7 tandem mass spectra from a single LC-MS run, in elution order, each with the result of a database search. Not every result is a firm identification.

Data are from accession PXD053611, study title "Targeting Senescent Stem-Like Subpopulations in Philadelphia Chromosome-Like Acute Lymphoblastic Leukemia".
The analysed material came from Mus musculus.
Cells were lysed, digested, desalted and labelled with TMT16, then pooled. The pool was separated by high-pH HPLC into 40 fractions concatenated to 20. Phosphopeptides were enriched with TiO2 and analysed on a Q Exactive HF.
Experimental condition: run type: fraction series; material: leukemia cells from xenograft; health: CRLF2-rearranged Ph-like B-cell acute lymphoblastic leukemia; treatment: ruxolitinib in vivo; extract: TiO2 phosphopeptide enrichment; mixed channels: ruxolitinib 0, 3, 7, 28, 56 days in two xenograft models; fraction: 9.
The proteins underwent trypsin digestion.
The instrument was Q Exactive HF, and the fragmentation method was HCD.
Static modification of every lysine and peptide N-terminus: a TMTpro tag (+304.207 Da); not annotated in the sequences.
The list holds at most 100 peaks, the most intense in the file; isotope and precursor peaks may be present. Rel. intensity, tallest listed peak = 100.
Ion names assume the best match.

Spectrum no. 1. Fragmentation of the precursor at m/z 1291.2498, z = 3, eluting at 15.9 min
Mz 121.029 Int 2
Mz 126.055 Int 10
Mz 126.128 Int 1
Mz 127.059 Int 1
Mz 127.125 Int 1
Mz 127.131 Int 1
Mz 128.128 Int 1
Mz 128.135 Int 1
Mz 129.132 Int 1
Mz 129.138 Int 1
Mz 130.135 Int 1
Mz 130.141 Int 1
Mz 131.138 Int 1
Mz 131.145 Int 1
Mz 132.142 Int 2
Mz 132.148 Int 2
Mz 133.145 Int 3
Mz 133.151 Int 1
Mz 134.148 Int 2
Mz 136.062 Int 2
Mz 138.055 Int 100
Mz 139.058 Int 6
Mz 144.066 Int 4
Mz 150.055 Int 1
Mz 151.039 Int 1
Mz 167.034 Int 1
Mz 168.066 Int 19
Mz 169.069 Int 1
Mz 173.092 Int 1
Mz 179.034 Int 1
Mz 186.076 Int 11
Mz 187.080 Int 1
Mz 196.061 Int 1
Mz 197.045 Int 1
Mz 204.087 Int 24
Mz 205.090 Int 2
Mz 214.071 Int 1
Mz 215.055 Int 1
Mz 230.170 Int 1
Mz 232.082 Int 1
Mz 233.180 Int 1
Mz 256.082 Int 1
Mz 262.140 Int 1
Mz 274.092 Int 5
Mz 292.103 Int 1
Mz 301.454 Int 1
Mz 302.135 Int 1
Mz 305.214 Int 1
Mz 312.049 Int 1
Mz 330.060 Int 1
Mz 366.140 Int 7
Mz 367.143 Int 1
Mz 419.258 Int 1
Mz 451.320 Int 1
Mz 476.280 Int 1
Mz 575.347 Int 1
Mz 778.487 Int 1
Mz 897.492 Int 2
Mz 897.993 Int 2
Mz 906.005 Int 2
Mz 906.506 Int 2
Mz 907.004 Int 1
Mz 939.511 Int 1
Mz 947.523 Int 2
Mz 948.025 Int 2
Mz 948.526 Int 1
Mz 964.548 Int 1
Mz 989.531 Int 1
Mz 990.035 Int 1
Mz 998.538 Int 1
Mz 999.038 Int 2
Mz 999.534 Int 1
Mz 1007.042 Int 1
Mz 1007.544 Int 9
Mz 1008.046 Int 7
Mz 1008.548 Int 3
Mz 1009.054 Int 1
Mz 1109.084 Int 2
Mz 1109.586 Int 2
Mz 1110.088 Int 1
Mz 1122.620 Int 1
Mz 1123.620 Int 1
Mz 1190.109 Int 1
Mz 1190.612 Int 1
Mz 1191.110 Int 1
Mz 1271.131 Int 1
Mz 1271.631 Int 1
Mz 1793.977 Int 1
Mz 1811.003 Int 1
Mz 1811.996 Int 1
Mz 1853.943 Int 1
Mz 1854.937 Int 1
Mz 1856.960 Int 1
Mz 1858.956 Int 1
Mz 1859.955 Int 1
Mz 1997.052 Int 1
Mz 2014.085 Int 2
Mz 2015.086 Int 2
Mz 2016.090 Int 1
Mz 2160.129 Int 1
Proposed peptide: not identified

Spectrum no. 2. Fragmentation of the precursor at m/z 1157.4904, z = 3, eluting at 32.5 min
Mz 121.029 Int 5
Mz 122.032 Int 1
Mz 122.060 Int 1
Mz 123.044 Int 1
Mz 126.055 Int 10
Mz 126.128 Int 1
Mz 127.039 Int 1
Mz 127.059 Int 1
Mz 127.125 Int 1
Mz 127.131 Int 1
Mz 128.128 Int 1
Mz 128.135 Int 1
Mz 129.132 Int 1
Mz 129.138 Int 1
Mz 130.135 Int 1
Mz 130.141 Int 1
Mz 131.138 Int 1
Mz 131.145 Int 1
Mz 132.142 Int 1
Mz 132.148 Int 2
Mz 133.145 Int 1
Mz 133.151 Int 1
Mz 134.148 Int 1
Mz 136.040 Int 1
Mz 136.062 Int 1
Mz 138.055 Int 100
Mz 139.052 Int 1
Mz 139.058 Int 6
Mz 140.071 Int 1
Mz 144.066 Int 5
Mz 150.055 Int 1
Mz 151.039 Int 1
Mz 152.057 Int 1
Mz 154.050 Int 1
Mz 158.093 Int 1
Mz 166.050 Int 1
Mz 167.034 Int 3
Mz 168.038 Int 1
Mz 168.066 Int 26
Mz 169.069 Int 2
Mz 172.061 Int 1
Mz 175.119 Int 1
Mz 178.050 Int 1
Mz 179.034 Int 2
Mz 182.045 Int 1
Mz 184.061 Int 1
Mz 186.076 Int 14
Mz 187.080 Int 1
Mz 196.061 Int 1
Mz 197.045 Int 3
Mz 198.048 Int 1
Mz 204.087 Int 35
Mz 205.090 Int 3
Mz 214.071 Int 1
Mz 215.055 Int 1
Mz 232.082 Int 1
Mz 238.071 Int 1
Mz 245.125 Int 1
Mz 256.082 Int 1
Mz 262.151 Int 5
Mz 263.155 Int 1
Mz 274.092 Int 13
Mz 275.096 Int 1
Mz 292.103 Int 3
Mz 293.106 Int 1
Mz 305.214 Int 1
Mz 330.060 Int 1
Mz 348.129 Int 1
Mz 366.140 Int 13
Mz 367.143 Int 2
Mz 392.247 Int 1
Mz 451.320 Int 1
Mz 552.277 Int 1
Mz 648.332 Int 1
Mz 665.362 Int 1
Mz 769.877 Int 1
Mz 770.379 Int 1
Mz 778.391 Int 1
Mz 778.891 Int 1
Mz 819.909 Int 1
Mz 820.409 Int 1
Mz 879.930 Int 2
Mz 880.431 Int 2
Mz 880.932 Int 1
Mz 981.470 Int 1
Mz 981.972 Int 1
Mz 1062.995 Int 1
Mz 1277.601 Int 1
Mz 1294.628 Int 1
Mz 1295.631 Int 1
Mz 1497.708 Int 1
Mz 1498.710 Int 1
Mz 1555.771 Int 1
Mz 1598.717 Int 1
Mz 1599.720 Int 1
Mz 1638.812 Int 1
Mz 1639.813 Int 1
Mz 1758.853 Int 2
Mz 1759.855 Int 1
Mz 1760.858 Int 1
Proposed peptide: unknown

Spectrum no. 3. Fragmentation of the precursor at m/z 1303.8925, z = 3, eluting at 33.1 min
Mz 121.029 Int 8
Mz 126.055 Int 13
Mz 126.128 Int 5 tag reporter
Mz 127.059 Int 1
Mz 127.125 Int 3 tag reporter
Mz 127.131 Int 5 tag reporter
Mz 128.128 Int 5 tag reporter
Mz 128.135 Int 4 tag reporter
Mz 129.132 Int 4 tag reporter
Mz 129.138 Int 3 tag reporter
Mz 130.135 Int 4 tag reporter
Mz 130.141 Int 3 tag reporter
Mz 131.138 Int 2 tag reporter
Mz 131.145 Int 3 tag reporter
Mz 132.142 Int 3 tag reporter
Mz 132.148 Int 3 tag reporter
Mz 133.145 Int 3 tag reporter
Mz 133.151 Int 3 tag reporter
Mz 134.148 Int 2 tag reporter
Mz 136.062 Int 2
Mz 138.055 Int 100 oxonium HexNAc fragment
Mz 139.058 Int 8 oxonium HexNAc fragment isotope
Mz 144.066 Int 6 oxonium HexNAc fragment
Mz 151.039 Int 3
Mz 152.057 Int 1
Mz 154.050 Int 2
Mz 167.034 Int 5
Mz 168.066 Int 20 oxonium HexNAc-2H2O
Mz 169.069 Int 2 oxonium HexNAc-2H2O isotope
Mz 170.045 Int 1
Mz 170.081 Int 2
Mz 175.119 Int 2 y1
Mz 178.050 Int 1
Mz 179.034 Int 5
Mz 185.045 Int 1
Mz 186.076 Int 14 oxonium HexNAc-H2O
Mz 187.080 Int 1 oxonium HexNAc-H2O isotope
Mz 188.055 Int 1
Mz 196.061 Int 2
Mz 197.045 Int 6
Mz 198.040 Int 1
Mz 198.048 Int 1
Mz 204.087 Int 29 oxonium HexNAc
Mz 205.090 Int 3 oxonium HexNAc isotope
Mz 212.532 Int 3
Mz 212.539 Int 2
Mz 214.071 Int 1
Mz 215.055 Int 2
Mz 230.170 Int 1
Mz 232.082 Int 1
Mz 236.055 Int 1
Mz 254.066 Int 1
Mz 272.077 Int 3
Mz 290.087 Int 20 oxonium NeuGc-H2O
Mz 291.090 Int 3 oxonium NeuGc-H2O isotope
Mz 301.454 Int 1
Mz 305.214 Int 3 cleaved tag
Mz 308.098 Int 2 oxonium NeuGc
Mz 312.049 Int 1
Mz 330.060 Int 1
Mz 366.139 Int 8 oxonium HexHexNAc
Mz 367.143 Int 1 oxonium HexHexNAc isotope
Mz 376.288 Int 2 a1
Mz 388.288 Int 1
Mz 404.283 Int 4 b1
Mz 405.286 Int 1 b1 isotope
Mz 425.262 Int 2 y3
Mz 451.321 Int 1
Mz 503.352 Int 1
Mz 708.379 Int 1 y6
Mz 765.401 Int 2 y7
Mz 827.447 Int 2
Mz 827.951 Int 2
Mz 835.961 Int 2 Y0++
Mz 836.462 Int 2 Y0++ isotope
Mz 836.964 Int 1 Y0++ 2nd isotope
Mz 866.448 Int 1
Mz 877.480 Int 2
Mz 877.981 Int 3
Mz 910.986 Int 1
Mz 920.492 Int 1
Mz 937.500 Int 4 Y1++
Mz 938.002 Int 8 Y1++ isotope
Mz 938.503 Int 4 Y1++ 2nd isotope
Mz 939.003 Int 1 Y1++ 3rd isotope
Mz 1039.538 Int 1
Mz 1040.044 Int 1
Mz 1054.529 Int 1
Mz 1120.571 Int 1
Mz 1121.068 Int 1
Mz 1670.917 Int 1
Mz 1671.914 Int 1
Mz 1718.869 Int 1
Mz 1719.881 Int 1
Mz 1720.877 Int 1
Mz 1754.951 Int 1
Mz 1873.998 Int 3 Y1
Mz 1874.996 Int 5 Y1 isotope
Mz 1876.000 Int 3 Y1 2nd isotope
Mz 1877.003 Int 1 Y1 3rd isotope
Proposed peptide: VVN[+2236.7623]STTGPGEHLR with an M+2 precursor
Estimated probability: 90%

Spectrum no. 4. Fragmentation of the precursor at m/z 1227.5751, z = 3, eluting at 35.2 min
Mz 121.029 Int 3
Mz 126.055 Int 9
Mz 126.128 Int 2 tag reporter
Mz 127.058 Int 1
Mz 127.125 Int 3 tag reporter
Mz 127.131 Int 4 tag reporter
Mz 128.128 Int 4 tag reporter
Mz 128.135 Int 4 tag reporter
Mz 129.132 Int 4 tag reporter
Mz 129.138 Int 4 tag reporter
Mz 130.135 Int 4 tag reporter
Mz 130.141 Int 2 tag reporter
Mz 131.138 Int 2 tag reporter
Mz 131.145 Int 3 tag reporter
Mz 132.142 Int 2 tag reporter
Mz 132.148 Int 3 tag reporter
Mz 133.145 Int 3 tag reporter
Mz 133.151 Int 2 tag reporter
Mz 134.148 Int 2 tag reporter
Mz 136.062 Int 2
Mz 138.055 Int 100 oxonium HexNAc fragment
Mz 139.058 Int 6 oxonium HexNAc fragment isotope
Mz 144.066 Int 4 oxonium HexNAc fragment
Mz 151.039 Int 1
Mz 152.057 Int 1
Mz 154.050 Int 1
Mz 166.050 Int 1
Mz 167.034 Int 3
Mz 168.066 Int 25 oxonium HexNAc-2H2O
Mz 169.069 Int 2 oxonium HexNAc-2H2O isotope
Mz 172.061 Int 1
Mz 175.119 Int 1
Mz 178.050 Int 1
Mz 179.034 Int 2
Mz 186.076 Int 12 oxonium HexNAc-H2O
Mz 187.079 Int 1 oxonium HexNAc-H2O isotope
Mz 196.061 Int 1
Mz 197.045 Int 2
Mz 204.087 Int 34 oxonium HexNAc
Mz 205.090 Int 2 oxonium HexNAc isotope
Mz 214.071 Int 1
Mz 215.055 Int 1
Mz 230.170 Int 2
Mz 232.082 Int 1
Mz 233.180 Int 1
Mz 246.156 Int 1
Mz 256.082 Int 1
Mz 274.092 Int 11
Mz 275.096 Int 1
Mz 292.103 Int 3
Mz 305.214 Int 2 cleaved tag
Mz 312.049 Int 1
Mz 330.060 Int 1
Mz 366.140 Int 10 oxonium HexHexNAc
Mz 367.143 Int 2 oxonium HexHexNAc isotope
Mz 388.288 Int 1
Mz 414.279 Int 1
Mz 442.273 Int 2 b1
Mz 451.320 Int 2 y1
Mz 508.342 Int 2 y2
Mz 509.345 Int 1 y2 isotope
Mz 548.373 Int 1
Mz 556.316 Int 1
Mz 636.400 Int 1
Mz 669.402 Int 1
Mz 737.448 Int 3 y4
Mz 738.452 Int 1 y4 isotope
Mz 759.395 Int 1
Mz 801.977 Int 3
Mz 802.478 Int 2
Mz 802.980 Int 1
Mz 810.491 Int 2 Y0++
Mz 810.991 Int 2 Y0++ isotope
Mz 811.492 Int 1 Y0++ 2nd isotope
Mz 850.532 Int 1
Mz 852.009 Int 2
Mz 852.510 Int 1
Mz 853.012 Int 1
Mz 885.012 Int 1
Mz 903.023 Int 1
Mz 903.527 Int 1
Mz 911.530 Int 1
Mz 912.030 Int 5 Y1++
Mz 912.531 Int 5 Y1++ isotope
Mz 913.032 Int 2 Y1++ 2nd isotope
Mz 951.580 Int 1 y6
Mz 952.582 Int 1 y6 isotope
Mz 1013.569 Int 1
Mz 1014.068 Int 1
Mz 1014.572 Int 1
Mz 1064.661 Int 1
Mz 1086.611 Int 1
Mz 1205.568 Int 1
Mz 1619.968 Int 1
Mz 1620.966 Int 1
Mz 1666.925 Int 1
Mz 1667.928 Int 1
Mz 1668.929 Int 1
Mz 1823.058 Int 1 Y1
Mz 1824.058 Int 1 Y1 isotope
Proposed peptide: HNLTITQGK plus an N-glycan near 2061 Da; its composition is open
Estimated probability: 90%

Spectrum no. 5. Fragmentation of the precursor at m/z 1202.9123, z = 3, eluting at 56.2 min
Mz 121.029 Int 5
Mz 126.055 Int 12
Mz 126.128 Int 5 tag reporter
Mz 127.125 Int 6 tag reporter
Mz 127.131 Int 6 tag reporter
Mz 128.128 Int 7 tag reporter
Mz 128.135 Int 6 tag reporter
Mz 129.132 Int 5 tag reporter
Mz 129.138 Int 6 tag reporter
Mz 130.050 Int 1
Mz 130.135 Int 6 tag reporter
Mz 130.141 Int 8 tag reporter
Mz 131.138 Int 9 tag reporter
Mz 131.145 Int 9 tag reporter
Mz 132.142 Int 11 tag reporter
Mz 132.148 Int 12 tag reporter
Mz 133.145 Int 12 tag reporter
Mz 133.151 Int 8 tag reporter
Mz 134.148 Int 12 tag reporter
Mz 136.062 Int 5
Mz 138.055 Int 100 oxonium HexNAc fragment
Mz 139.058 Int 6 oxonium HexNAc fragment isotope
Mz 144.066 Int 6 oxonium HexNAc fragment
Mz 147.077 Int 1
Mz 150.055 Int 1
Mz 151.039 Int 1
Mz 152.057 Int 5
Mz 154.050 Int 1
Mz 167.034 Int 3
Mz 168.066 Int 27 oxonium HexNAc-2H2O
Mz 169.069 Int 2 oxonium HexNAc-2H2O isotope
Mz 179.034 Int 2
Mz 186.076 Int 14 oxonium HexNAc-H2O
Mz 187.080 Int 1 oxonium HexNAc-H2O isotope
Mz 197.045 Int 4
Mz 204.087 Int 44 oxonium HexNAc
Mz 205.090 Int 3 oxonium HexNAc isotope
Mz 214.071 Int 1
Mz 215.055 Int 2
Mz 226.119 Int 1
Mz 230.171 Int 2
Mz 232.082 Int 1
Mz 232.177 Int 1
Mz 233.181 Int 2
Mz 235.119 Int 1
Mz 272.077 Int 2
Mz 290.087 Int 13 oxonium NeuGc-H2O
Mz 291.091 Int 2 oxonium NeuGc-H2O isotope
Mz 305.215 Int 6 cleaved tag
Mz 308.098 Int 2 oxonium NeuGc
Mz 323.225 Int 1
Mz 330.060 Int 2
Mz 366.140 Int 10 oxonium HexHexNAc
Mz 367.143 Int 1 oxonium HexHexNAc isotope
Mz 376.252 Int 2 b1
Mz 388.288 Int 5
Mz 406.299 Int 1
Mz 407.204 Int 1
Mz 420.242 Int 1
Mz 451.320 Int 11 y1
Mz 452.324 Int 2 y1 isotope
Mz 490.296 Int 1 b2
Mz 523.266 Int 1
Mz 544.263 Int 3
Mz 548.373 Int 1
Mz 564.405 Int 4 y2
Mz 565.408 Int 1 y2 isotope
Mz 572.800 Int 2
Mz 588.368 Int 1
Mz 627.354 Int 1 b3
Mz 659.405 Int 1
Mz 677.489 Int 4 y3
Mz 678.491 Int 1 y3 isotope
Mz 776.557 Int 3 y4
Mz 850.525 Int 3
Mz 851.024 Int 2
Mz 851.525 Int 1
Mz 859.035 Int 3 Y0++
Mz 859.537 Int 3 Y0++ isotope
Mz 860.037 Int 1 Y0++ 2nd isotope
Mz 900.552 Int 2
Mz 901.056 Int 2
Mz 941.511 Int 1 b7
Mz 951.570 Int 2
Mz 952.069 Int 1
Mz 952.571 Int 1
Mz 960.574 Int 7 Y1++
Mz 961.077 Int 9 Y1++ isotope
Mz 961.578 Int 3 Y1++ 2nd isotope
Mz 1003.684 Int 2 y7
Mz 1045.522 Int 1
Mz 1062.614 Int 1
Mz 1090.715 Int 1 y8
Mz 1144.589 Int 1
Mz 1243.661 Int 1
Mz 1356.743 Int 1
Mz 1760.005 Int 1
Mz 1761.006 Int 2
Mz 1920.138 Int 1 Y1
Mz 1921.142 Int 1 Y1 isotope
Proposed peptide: AN[+1888.6454]HSGAVVLLK with an M+1 precursor
Estimated probability: 90%

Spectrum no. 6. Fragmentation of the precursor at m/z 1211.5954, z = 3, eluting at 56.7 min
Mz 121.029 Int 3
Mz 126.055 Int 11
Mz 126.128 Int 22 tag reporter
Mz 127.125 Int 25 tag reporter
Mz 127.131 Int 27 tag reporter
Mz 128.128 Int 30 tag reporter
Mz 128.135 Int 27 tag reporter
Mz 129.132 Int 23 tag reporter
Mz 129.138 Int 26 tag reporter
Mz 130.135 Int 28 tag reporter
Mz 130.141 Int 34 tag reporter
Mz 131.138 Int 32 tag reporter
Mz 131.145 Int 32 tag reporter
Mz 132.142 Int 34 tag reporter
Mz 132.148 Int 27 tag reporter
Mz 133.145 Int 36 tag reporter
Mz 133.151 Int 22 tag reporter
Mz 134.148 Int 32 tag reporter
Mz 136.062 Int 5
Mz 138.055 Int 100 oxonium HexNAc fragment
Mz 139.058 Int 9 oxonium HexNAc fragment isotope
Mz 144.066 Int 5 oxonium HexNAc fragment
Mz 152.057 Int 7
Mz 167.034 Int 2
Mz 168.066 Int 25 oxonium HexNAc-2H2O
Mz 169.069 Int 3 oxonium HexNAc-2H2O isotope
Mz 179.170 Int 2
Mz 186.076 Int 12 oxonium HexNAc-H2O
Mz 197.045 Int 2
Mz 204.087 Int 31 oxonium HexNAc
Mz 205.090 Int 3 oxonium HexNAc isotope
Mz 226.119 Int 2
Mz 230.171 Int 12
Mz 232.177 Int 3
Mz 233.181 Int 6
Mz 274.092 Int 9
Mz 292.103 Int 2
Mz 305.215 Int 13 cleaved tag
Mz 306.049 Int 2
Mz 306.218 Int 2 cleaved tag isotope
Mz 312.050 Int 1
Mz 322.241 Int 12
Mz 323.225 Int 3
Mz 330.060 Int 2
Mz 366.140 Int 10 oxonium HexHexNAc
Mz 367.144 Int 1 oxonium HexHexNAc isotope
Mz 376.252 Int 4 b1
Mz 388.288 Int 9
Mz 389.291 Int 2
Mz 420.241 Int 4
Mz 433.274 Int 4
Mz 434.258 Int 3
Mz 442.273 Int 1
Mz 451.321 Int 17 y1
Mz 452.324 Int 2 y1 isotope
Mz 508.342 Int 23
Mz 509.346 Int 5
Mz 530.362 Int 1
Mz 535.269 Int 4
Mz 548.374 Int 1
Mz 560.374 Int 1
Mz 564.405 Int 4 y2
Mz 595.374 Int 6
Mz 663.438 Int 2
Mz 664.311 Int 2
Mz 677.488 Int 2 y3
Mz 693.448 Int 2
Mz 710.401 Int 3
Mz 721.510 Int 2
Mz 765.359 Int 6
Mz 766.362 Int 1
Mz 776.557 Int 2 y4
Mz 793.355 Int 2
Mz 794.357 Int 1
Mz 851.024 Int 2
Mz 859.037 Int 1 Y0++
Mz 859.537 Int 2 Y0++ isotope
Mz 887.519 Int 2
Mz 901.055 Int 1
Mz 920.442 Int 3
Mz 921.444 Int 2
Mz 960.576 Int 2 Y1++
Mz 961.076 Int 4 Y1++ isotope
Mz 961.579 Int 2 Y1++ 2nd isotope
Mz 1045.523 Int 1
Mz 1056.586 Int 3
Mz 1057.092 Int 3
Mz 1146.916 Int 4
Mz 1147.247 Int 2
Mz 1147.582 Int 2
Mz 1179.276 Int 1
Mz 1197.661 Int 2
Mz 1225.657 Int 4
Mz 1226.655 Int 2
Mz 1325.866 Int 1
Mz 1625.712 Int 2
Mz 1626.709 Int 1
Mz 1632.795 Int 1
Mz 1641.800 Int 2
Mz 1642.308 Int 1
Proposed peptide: ANHSGAVVLLK, glycosylated (about 1915 Da of glycan, composition uncertain), taking the precursor as the M+1 isotope peak
Estimated probability: 90%

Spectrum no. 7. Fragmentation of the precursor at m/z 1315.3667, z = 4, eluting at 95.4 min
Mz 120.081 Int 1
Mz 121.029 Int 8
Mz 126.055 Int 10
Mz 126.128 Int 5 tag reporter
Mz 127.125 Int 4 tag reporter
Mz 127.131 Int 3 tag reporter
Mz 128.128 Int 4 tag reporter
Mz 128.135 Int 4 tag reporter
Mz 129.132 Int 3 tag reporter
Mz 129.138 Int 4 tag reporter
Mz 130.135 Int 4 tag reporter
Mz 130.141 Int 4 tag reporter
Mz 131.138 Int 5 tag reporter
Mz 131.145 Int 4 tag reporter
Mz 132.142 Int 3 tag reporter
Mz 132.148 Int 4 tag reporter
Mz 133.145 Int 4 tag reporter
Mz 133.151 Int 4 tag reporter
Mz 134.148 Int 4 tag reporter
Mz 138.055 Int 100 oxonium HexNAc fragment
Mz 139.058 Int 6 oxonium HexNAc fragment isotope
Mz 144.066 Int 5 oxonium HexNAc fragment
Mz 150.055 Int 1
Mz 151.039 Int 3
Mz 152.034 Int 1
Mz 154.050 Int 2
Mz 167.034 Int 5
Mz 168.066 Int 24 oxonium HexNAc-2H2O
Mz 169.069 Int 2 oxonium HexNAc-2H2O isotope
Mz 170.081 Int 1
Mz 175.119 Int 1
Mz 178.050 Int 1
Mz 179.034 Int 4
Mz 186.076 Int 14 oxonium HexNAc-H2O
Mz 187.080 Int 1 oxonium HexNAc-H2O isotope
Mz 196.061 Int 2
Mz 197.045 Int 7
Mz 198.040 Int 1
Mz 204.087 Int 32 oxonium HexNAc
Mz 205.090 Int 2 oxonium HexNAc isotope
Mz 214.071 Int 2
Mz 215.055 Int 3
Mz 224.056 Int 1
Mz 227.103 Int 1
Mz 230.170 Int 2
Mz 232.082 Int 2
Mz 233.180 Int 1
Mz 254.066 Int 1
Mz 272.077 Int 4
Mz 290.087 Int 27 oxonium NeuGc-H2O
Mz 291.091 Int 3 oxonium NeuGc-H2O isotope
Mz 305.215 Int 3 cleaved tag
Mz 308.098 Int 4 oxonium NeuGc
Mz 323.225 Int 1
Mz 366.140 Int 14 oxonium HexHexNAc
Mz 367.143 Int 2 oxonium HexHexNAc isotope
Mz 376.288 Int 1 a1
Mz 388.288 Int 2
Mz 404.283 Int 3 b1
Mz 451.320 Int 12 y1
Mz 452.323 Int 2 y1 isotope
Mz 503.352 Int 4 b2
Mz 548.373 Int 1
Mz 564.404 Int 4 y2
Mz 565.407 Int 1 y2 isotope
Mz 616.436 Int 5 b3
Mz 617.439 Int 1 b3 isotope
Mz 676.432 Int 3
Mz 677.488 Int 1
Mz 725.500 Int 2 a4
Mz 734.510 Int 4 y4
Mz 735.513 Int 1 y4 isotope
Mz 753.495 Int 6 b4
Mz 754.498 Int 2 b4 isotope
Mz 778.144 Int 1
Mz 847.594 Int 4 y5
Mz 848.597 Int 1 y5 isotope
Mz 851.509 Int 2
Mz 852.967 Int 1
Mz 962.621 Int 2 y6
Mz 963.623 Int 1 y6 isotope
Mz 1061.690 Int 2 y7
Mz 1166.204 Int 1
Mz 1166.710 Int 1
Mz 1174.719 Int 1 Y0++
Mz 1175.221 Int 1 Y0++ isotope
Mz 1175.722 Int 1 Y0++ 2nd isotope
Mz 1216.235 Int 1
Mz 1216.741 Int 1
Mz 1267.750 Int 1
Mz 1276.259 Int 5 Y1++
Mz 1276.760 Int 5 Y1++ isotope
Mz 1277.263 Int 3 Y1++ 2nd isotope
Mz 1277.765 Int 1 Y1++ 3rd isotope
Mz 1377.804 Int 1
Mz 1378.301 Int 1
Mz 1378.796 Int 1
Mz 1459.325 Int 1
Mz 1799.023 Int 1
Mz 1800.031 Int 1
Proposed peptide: VVLHPN[+2908.9848]HSVVDIGLIK with an M+1 precursor
Estimated probability: 90%